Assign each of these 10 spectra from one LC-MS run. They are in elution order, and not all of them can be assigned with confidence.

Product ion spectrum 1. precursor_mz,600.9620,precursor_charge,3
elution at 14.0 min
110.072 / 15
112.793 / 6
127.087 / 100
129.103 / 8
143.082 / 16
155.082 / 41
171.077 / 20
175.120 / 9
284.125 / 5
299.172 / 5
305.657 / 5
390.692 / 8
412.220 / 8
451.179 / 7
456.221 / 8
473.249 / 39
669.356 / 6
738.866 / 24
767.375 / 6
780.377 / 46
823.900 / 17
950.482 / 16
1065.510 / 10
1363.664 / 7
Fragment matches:
  175.12 y1
  473.25 y4
  305.66 y5²⁺
  780.38 y7
  390.69 y7²⁺
  950.48 y9
  1065.51 y10
  1363.66 y13
  738.87 y14²⁺
  767.38 y15²⁺
  823.90 y16²⁺
  155.08 b2
  456.22 y4-NH3
  127.09 a2
  143.08 internal-P[Oxidation]G-CO
  171.08 internal-P[Oxidation]G
  284.13 internal-P[Oxidation]GP[Oxidation]
  299.17 internal-P[Oxidation]GK
  412.22 internal-P[Oxidation]P[Oxidation]GK
  110.07 imm. H
Assignment: GPP[Oxidation]GP[Oxidation]P[Oxidation]GKDGLP[Oxidation]GHP[Oxidation]GQR (prob. 0.75)

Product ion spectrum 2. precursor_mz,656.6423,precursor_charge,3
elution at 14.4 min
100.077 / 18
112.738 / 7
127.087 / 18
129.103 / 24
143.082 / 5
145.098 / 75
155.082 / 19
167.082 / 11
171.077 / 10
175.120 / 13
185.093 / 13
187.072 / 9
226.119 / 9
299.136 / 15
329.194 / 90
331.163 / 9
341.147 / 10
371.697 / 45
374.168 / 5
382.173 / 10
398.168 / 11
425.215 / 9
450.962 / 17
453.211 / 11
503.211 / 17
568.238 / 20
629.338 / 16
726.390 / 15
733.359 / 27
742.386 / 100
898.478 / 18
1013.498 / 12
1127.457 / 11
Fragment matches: none
Assignment: no peptide assigned

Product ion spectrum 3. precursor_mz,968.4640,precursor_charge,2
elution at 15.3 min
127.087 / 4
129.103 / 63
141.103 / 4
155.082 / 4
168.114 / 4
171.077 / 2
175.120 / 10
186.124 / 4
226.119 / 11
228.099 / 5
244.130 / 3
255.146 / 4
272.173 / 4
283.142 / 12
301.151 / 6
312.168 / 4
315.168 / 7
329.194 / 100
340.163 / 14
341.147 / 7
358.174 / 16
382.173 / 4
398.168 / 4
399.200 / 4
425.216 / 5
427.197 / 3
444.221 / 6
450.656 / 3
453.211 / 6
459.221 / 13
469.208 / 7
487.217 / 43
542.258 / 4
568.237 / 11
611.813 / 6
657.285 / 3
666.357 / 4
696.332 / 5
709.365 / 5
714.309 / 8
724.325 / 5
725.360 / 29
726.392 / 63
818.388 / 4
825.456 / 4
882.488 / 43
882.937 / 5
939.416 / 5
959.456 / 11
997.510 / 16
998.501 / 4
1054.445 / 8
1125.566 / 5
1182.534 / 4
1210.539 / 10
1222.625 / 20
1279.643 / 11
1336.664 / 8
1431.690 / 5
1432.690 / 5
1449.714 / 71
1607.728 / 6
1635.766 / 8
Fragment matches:
  175.12 y1
  272.17 y2
  329.19 y3
  444.22 y4
  726.39 y7
  825.46 y8
  882.49 y9
  997.51 y10
  1125.57 y12
  1222.63 y13
  611.81 y13²⁺
  1279.64 y14
  1336.66 y15
  1449.71 y16
  725.36 y16²⁺
  1635.77 y18
  818.39 y18²⁺
  301.15 b3
  358.17 b4
  487.22 b5
  657.29 b7
  714.31 b8
  939.42 b11
  1054.45 b12
  1210.54 b14
  1607.73 b18
  255.15 y2-NH3
  312.17 y3-NH3
  427.20 y4-NH3
  709.37 y7-NH3
  1431.69 y16-H2O
  1432.69 y16-NH3
  283.14 b3-H2O
  340.16 b4-H2O
  341.15 b4-NH3
  469.21 b5-H2O
  459.22 a5
  959.46 prec-H2O²⁺
  127.09 internal-GP-CO
  155.08 internal-GP
  171.08 internal-P[Oxidation]G
  186.12 internal-KG
  226.12 internal-PGA
  228.10 internal-P[Oxidation]GG
  244.13 internal-DK
  315.17 internal-KGE
  382.17 internal-P[Oxidation]GGPG
  398.17 internal-PGADG
  453.21 internal-P[Oxidation]GGPGA
Assignment: GDKGEP[Oxidation]GGPGADGVPGKDGPR (prob. 0.90)

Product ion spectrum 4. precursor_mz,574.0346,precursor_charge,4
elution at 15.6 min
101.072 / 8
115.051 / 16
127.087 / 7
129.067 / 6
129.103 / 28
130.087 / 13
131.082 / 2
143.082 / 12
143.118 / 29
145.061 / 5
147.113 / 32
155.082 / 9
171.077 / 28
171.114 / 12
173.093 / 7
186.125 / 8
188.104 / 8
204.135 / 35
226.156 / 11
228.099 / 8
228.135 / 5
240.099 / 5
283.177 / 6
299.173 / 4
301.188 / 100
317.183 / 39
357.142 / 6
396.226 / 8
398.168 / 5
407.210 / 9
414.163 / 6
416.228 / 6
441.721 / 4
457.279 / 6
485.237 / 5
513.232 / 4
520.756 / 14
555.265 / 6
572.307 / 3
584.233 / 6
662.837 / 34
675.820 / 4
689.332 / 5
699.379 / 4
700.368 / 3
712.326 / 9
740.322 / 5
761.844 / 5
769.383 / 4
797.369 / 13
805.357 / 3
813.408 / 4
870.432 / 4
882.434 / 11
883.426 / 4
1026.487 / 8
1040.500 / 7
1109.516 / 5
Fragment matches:
  147.11 y1
  204.14 y2
  301.19 y3
  457.28 y5
  572.31 y6
  700.37 y8
  813.41 y9
  407.21 y9²⁺
  870.43 y10
  1040.50 y12
  520.76 y12²⁺
  689.33 y23³⁺
  115.05 b2
  228.14 b3
  485.24 b6
  129.10 y1-H2O
  130.09 y1-NH3
  186.13 y2-H2O
  283.18 y3-H2O
  101.07 internal-GA-CO
  127.09 internal-GP-CO
  129.07 internal-GA
  143.08 internal-P[Oxidation]G-CO
  143.12 internal-GL-CO
  145.06 internal-GS
  155.08 internal-GP
  171.08 internal-P[Oxidation]G
  171.11 internal-GL
  226.16 internal-PK
  228.10 internal-P[Oxidation]GG
  357.14 internal-GEP[Oxidation]G
  396.23 internal-P[Oxidation]GPK
  398.17 internal-P[Oxidation]GGP[Oxidation]G
  414.16 internal-P[Oxidation]GADG
  513.23 internal-P[Oxidation]GADGV
Assignment: GGLGSP[Oxidation]GPKGDKGEP[Oxidation]GGP[Oxidation]GADGVPGK (prob. 0.35)

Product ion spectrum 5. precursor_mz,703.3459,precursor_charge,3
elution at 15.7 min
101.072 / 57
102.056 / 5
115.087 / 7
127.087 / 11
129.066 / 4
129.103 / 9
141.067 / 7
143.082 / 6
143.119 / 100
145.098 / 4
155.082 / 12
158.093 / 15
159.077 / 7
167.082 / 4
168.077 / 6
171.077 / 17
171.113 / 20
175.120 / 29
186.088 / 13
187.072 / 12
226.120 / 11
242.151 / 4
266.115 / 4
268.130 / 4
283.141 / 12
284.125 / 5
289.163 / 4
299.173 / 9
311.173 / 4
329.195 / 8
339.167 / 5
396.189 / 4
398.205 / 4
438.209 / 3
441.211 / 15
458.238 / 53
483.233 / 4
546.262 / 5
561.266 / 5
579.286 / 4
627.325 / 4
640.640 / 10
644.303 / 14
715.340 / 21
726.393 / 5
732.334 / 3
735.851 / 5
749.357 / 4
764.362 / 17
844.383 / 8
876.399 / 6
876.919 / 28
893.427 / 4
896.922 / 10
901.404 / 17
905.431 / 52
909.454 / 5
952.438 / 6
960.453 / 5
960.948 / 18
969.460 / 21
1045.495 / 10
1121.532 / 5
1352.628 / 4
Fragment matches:
  175.12 y1
  458.24 y4
  644.30 y6
  715.34 y7
  844.38 y8
  901.40 y9
  735.85 y14²⁺
  764.36 y15²⁺
  876.92 y17²⁺
  905.43 y18²⁺
  969.46 y19²⁺
  171.11 b2
  299.17 b3
  158.09 y1-NH3
  441.21 y4-NH3
  896.92 y18-NH3²⁺
  960.45 y19-H2O²⁺
  960.95 y19-NH3²⁺
  339.17 b4-NH3
  143.12 a2
  127.09 internal-GP-CO
  129.07 internal-AG
  143.08 internal-GP[Oxidation]-CO
  155.08 internal-GP
  159.08 internal-GE-CO
  171.08 internal-GP[Oxidation]
  186.09 internal-QG
  187.07 internal-GE
  226.12 internal-PQ
  242.15 internal-IQ
  266.12 internal-GEP-H2O
  283.14 internal-QGP
  284.13 internal-GEP
  396.19 internal-PQGP[Oxidation]
  627.33 internal-P[Oxidation]RGDKG
  101.07 imm. Q
  102.06 imm. E
Assignment: GIQGPQGP[Oxidation]RGDKGEAGEPGER (prob. 0.40)

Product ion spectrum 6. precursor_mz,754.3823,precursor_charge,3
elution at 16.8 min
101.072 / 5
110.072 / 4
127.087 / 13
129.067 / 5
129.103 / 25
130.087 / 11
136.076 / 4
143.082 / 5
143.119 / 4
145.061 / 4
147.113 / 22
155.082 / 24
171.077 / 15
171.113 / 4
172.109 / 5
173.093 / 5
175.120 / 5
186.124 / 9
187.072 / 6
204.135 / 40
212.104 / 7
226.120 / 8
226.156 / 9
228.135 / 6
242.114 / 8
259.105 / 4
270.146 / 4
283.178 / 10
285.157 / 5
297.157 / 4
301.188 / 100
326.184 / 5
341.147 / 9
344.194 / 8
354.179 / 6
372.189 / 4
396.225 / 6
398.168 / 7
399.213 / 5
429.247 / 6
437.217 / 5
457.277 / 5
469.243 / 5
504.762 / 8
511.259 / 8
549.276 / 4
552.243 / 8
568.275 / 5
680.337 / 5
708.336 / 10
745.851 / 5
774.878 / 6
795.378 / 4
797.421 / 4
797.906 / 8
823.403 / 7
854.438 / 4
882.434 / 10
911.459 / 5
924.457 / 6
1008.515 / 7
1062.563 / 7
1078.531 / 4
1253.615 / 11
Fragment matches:
  147.11 y1
  204.14 y2
  301.19 y3
  457.28 y5
  797.42 y9
  399.21 y9²⁺
  854.44 y10
  911.46 y11
  1008.52 y12
  504.76 y12²⁺
  228.14 b3
  285.16 b4
  372.19 b5
  1253.62 b14
  129.10 y1-H2O
  130.09 y1-NH3
  186.12 y2-H2O
  283.18 y3-H2O
  354.18 b5-H2O
  344.19 a5
  101.07 internal-GA-CO
  127.09 internal-GP-CO
  129.07 internal-GA
  143.08 internal-P[Oxidation]G-CO
  143.12 internal-GL-CO
  145.06 internal-GS
  155.08 internal-GP
  171.08 internal-P[Oxidation]G
  171.11 internal-GL
  187.07 internal-GE
  212.10 internal-PGG
  226.12 internal-PGA
  226.16 internal-PK
  341.15 internal-GEPG
  396.23 internal-P[Oxidation]GPK
  398.17 internal-PGADG
  429.25 internal-KGDK
  437.22 internal-PGGPGA
  568.28 internal-P[Oxidation]GPKGD
Assignment: GGLGSP[Oxidation]GPKGDKGEPGGPGADGVPGK (prob. 0.30) or GGLGSPGP[Oxidation]KGDKGEPGGPGADGVPGK (prob. 0.05)

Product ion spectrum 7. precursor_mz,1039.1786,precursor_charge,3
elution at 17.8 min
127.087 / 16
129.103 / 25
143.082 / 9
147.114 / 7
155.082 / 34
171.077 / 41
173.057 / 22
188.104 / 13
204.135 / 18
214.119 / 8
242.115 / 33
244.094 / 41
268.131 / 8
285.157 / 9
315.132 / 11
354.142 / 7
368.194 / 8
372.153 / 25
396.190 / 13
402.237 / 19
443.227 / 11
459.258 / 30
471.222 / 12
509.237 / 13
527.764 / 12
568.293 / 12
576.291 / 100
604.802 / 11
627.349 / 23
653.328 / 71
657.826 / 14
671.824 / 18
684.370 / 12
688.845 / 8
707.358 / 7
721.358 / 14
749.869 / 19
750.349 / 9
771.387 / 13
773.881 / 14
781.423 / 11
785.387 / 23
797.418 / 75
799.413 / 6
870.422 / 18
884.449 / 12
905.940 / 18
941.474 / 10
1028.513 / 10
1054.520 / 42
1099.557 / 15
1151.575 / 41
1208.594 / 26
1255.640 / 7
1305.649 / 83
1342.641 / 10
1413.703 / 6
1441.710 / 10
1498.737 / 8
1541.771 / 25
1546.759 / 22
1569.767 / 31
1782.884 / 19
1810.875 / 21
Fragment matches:
  147.11 y1
  204.14 y2
  402.24 y4
  459.26 y5
  627.35 y7
  684.37 y8
  797.42 y9
  884.45 y10
  941.47 y11
  1054.52 y12
  527.76 y12²⁺
  1151.58 y13
  576.29 y13²⁺
  1208.59 y14
  604.80 y14²⁺
  1305.65 y15
  653.33 y15²⁺
  688.85 y16²⁺
  1546.76 y18
  773.88 y18²⁺
  173.06 b2
  244.09 b3
  315.13 b4
  372.15 b5
  471.22 b6
  1342.64 b15
  671.82 b15²⁺
  1441.71 b16
  721.36 b16²⁺
  1498.74 b17
  749.87 b17²⁺
  1569.77 b18
  785.39 b18²⁺
  870.42 b20²⁺
  1810.88 b21
  905.94 b21²⁺
  129.10 y1-H2O
  354.14 b5-H2O
  443.23 a6
  1541.77 a18
  1782.88 a21
  127.09 internal-PG-CO
  143.08 internal-AA
  155.08 internal-PG
  171.08 internal-P[Oxidation]G
  242.12 internal-GAP[Oxidation]
  268.13 internal-GPP[Oxidation]
  285.16 internal-GAVG
  396.19 internal-P[Oxidation]GAPG
  509.24 internal-PGPP[Oxidation]GS
Assignment: DGAAGVKGDRGETGAVGAP[Oxidation]GAPGPP[Oxidation]GSP[Oxidation]GPAGPTGK (prob. 0.75)

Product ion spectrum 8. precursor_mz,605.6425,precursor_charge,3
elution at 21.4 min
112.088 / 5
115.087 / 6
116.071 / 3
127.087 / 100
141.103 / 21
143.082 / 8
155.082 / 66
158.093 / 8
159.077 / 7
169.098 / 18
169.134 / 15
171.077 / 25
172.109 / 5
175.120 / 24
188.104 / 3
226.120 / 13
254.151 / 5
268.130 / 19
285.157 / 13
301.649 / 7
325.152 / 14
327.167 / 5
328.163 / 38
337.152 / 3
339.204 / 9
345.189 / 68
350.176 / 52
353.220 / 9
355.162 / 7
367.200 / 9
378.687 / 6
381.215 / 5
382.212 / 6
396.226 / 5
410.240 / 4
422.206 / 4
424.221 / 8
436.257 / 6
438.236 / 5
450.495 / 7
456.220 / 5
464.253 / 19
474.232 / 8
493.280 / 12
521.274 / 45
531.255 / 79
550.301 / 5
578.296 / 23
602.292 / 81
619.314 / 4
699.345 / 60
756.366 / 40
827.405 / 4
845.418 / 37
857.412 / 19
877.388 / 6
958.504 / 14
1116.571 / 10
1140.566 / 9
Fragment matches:
  175.12 y1
  345.19 y3
  474.23 y4
  531.26 y5
  602.29 y6
  301.65 y6²⁺
  699.35 y7
  350.18 y7²⁺
  756.37 y8
  378.69 y8²⁺
  857.41 y9
  1140.57 y12
  619.31 y13²⁺
  155.08 b2
  268.13 b3
  325.15 b4
  422.21 b5
  521.27 b6
  578.30 b7
  845.42 b10
  958.50 b11
  1116.57 b13
  158.09 y1-NH3
  328.16 y3-NH3
  456.22 y4-H2O
  827.41 b10-H2O
  127.09 a2
  493.28 a6
  550.30 a7
  141.10 internal-PA-CO
  143.08 internal-P[Oxidation]G-CO
  159.08 internal-TG
  169.10 internal-PA
  171.08 internal-P[Oxidation]G
  226.12 internal-GPA
  254.15 internal-GPV
  327.17 internal-TGPA
  355.16 internal-PAGE
  367.20 internal-P[Oxidation]GPV
  381.22 internal-PP[Oxidation]GL
  424.22 internal-P[Oxidation]GPVG
  464.25 internal-PP[Oxidation]GPV
  112.09 imm. R-NH3
Assignment: GPP[Oxidation]GPVGPP[Oxidation]GLTGPAGEP[Oxidation]GR (prob. 0.60) or GP[Oxidation]PGPVGPP[Oxidation]GLTGPAGEP[Oxidation]GR (prob. 0.05)

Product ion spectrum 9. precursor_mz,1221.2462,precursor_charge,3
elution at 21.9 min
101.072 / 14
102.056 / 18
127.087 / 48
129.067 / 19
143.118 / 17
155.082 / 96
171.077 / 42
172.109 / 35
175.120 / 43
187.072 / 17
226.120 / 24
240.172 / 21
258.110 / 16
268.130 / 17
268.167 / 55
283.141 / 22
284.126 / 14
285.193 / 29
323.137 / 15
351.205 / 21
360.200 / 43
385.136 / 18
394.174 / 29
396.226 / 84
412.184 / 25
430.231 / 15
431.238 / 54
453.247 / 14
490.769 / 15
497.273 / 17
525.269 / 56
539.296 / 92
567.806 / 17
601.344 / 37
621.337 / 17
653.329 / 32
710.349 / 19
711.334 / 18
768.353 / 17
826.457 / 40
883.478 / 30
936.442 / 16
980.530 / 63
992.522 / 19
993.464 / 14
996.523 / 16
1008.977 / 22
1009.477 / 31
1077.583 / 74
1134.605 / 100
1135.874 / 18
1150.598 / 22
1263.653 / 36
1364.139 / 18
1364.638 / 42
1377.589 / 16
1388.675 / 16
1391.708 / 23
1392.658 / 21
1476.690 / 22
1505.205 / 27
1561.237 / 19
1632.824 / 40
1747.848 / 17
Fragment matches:
  175.12 y1
  360.20 y3
  431.24 y4
  601.34 y6
  826.46 y8
  883.48 y9
  980.53 y10
  490.77 y10²⁺
  1077.58 y11
  539.30 y11²⁺
  1134.61 y12
  567.81 y12²⁺
  1263.65 y13
  1391.71 y15
  1632.82 y18
  1747.85 y19
  1008.98 y22²⁺
  1364.14 y29²⁺
  1392.66 y30²⁺
  1476.69 y32²⁺
  1505.21 y33²⁺
  129.07 b2
  258.11 b3
  412.18 b5
  525.27 b6
  653.33 b7
  710.35 b8
  394.17 b5-H2O
  101.07 a2
  497.27 a6
  127.09 internal-PG-CO
  155.08 internal-PG
  171.08 internal-P[Oxidation]G
  187.07 internal-GE
  226.12 internal-PQ
  268.13 internal-GPP[Oxidation]
  268.17 internal-PGL
  283.14 internal-QGP
  284.13 internal-GEP
  385.14 internal-PGDD
  396.23 internal-PGLQ
  453.25 internal-PGLQG
  102.06 imm. E
  1009.48 y22²⁺ isotope
  1364.64 y29²⁺ isotope
Assignment: AGEPGLQGPAGPP[Oxidation]GEKGEPGDDGPSGAEGPPGPQGLAGQR (prob. 0.65)

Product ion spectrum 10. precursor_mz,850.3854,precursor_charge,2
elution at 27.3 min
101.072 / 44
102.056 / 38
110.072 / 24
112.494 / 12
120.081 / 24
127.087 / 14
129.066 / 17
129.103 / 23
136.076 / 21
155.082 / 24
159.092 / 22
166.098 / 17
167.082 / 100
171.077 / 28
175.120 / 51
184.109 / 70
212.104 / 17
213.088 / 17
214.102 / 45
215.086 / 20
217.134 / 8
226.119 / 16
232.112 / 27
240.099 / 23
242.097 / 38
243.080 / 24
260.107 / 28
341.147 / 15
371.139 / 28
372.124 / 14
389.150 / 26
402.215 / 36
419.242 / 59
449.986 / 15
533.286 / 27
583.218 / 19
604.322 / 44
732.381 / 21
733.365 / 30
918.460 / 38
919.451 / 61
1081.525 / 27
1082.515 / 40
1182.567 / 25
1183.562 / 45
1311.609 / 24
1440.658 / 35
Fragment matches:
  175.12 y1
  419.24 y3
  533.29 y4
  604.32 y5
  733.37 y6
  919.45 y7
  1082.52 y8
  1183.56 y9
  1311.61 y10
  1440.66 y11
  260.11 b2
  389.15 b3
  402.22 y3-NH3
  242.10 b2-H2O
  243.08 b2-NH3
  371.14 b3-H2O
  372.12 b3-NH3
  101.07 a1
  232.11 a2
  184.11 internal-NP-CO
  212.10 internal-NP
  102.06 imm. E
  120.08 imm. F
  136.08 imm. Y
  159.09 imm. W
Assignment: QMEQTYWQ[Deamidated]ANPFR (prob. 0.75) or QMEQ[Deamidated]TYWQANPFR (prob. 0.15)

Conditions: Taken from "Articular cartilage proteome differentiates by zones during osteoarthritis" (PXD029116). Derived from Homo sapiens. Conditions of this sample: material: articular cartilage; extract: superficial zone. The digestion used trypsin. The measurements were made on Q Exactive.